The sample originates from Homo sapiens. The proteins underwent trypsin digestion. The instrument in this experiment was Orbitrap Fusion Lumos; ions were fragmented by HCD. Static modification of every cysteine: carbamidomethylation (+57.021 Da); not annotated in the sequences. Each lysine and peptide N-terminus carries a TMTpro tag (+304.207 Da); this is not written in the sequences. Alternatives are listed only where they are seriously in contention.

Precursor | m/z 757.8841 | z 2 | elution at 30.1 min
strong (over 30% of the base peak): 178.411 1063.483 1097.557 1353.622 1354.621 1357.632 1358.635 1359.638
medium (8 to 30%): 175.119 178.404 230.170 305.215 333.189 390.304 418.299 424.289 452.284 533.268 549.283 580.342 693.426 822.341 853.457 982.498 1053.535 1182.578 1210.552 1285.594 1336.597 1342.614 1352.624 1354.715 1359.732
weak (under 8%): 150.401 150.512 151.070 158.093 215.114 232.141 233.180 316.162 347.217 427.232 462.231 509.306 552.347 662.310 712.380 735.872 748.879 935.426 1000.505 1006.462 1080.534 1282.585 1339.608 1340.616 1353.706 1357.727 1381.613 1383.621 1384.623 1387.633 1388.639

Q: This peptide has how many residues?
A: Its length is 11 residues.

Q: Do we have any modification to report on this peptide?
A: The answer is no.

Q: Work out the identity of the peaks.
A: 158.093 = y1-NH3, 175.119 = y1, 215.114 = y2-NH3, 232.141 = y2, 305.215 = intact tag, 316.162 = y3-NH3, 333.189 = y3, 424.289 = a1, 452.284 = b1, 462.231 = y4, 509.306 = b2, 533.268 = y5, 552.347 = a3, 580.342 = b3, 662.310 = y6, 693.426 = b4, 748.879 = p-H2O++, 822.341 = y7, 853.457 = b5, 935.426 = y8, 982.498 = b6, 1006.462 = y9, 1053.535 = b7, 1063.483 = y10, 1182.578 = b8

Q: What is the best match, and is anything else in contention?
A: FGALCEAETGR
Estimated probability: 99%

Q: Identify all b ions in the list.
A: b1, b2, b3, b4, b5, b6, b7 and b8.

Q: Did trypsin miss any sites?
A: Count: 0.

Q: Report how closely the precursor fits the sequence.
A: The error is +1.1 ppm, given a calculated m/z of 757.8833.

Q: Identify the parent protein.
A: Agrin (AGRN, O00468), residues 542 to 552.